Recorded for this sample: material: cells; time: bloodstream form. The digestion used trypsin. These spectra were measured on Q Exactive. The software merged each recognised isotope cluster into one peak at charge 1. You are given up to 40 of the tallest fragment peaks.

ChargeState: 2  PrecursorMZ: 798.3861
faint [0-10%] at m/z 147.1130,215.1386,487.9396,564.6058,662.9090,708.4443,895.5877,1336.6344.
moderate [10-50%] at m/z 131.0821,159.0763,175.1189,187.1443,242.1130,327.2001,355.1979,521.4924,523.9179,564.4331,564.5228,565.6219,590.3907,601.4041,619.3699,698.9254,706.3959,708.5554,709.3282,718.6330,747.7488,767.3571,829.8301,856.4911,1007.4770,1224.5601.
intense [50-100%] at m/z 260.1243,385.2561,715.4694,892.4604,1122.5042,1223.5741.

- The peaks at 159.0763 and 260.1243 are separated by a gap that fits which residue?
  The gap comes to 101.0480. The residue that fits is threonine (T), residue mass 101.0477.

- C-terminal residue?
  Arginine, i.e. R.

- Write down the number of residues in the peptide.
  Residue count: 15.

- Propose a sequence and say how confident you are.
  SATITDDGESPHPLR (very high, 99%)

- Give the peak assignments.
  131.08 a2
159.08 b2
175.12 y1
187.14 internal TI-CO
215.14 internal TI
242.11 b3-H2O
260.12 b3
355.20 b4-H2O
385.26 y3
619.37 y5
706.40 y6
892.46 y8
1007.48 y9
1122.50 y10
1223.57 y11
1336.63 y12

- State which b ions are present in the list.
  b2 and b3.

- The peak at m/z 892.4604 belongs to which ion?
  m/z: 892.4604 | Ion: y8 | Description: the last 8 residues (GESPHPLR), charge 1+

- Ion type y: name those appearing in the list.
  y1, y3, y5, y6, y8, y9, y10, y11 and y12.